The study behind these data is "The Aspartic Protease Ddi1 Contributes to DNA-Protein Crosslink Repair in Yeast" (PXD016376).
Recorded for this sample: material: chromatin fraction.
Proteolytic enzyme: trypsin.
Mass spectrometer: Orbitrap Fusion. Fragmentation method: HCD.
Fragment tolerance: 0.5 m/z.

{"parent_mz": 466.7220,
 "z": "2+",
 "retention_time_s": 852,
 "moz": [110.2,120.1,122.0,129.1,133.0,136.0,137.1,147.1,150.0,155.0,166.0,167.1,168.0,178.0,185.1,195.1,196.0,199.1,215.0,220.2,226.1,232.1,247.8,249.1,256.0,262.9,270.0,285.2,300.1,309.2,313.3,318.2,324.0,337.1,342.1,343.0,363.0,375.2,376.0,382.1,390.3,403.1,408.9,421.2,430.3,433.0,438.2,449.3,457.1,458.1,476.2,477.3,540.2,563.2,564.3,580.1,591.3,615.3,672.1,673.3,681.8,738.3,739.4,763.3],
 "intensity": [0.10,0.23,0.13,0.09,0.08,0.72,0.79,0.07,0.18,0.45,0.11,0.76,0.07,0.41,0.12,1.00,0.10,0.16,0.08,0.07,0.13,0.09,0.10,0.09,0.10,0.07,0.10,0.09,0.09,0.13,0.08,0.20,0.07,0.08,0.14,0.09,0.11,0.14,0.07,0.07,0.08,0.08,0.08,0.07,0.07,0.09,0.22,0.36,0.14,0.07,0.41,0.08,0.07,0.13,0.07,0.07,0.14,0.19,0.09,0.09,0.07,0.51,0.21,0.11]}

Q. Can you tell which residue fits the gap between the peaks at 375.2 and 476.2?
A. A difference of 101.0 is observed; it matches threonine (T), residue mass 101.0.

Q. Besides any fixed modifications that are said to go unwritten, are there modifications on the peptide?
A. Yes. Reportable: a heavy SILAC label on K8.

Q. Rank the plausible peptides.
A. GHFDTGYK[Label:13C(6)15N(2)]
Probability correct: 99%
Other possibilities: nothing close

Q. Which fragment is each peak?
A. 195.1 is b2, 137.1 is y1-H2O, 167.1 is a2, 136.0 is Imm-Y, 738.3 is y6, 155.0 is y1, 476.2 is y4, 120.1 is Imm-F, 438.2 is y7++, 739.4 is y6 M+1, 318.2 is y2, 615.3 is b6, 457.1 is b4, 342.1 is b3, 591.3 is y5, 375.2 is y3, 300.1 is y2-H2O, 477.3 is y4 M+1, 324.0 is b3-H2O, 540.2 is b5-H2O